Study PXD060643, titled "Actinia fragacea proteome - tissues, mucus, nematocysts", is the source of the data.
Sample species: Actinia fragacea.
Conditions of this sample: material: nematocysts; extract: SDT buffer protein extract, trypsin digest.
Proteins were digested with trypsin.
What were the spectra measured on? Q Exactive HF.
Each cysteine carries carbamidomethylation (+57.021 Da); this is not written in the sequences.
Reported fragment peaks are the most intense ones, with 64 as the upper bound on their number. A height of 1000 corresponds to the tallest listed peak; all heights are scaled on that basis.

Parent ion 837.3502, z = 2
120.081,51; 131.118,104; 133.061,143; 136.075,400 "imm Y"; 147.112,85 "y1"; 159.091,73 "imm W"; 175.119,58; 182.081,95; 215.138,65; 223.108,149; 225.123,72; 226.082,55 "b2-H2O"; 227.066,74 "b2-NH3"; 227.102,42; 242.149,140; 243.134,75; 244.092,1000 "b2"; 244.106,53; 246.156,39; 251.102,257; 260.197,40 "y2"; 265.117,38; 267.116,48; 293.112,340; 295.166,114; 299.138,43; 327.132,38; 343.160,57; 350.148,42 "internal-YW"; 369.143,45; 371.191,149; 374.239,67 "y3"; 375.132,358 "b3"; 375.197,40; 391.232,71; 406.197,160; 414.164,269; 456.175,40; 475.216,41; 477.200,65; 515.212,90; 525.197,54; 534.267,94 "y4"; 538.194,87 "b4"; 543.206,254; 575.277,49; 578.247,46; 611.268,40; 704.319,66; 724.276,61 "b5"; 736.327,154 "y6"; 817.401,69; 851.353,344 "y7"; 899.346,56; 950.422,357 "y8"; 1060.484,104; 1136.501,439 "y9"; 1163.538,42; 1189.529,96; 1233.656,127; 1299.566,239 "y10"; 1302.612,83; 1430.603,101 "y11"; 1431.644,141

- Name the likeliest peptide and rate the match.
  DQMYWVDSDCNLK 99%